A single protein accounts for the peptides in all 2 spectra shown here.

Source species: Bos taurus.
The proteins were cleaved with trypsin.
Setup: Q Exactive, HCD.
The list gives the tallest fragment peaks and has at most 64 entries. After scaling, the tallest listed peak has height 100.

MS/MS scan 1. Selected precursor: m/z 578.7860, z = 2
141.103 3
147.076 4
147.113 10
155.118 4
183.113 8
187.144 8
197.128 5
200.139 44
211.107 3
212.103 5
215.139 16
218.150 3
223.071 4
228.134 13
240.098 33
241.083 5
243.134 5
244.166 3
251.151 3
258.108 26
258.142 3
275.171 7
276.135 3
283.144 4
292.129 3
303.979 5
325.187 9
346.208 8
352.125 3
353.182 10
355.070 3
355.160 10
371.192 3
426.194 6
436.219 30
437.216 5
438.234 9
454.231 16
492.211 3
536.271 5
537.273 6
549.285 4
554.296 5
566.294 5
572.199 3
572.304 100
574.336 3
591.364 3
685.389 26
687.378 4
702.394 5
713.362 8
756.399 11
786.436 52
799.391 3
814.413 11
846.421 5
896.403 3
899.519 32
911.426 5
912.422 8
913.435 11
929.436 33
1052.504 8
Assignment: NLDTFQYQK
Confidence: 0.99
Peak labels: y1 147.113, y2 275.171, y3 438.234, y4 566.294, y5 713.362, y6 814.413, y7 929.436, b2 228.134, y2-NH3 258.142, y7-H2O 911.426, b2-NH3 211.107, b4-H2O 426.194, a2 200.139, internal DTFQ 492.211
Probably mixed in: EQITLPEQAK, 2+, precursor 578.81. Ions: y2 218.150, b2 258.108, y3 346.208, b3 371.192, y5 572.304, y6 685.389, y7 786.436, y8 899.519

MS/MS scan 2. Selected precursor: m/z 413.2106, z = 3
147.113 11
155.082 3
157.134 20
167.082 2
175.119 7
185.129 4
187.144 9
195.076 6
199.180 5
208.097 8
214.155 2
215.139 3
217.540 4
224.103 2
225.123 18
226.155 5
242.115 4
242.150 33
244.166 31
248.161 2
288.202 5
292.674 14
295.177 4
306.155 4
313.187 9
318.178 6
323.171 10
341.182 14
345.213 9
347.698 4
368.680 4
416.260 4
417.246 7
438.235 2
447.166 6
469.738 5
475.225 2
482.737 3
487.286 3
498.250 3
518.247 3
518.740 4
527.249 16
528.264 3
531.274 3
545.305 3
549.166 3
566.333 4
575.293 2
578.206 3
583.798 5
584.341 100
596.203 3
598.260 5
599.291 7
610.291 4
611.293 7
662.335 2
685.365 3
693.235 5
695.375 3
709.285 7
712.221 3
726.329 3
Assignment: ALDNDHNLPTK
Confidence: 0.99
Peak labels: y1 147.113, y2 248.161, y3 345.213, y8^2+ 469.738, y9^2+ 527.249, y10^2+ 583.798, b2 185.129, y9-H2O^2+ 518.247, y9-NH3^2+ 518.740, a2 157.134

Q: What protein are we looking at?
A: E3 ubiquitin-protein ligase RNF213 (LOC509283, A0A3Q1LV49).